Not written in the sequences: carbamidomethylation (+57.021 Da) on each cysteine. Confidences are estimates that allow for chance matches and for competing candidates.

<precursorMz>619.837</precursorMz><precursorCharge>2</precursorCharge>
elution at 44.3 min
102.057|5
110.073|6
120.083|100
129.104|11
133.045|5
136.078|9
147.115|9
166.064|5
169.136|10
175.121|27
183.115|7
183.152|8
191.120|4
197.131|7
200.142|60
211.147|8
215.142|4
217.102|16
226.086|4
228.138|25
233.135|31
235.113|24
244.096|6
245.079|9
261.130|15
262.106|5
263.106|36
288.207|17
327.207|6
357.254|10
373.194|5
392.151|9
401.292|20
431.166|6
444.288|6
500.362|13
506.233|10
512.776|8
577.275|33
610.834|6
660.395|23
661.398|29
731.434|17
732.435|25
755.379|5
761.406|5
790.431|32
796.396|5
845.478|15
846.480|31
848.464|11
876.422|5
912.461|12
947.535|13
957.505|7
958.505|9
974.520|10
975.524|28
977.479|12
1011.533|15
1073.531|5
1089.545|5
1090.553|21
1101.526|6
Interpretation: NIVSM[Oxidation]AYSPLK
Estimated confidence: confident, 99%
Next best: none
Calculated mass: 1237.6377 Da
Share of listed intensity explained: 20%
Stretches of unproven order: N1-I2, S4-Y7, P9-L10
What each peak is: 129.104 = y1-H2O | 136.078 = immonium Y | 147.115 = y1 | 200.142 = a2 | 228.138 = b2 | 327.207 = b3 | 357.254 = y3 | 444.288 = y4 | 610.834 = parent-H2O(2+) | 848.464 = y8-CH4SO | 912.461 = y8 | 947.535 = y9-CH4SO | 1011.533 = y9
Apparently also in the isolation window: FDENACVIIR, 2+, precursor 618.81. Ions: 175.121 = y1 | 263.106 = b2 | 288.207 = y2 | 392.151 = b3 | 401.292 = y3 | 500.362 = y4 | 660.395 = y5 | 731.434 = y6 | 845.478 = y7 | 974.520 = y8 | 1089.545 = y9

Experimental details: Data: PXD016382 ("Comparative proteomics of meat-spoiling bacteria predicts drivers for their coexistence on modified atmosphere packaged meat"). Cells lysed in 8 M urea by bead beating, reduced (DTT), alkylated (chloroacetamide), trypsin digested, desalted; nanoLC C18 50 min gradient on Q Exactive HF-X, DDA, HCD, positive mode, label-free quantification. Sample conditions: material: bacterial cells; medium: meat simulation medium; time: exponential growth phase. Enzyme used for proteolysis: trypsin. Setup: Q Exactive HF-X, HCD.